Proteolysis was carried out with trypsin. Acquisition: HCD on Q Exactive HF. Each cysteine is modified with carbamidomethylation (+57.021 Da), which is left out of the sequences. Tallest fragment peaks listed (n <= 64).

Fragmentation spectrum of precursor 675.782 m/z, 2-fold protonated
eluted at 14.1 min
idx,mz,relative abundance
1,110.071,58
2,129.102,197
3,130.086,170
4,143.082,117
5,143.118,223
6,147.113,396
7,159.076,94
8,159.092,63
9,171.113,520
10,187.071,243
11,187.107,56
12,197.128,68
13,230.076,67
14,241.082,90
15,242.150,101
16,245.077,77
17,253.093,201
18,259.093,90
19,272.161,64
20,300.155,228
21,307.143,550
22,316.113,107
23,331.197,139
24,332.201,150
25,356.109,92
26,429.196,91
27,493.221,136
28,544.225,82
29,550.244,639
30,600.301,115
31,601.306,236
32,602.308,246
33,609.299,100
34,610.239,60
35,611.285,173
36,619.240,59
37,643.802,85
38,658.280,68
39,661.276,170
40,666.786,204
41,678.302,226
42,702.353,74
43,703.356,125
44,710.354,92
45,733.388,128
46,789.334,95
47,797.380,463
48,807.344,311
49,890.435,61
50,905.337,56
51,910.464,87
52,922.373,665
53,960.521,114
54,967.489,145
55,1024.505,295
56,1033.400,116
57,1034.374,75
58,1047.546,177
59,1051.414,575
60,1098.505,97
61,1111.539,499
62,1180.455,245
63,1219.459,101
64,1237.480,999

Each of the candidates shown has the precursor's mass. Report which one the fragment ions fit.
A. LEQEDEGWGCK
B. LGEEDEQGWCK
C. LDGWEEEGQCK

Answer: B (LGEEDEQGWCK).

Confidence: 0.90
Matched peaks: y10 1237.480, y7 922.373, y4 550.244, y8 1051.414, y2 307.143, b2 171.113, y1 147.113, y6 807.344, y9 1180.455, internal GE 187.071, b3 300.155, y5 678.302, a2 143.118, precursor-H2O(2+) 666.786, y1-H2O 129.102, y1-NH3 130.086, y5-NH3 661.276, y3 493.221, y8-H2O 1033.400, internal GEE 316.113, y10-H2O 1219.459, y6-H2O 789.334, internal GE-CO 159.076, b4 429.196, internal EE-H2O 241.082, internal EE 259.093, b5 544.225, internal ED 245.077, a3 272.161, imm. W 159.092, y10-H2O(2+) 610.239, y10(2+) 619.240, y7-NH3 905.337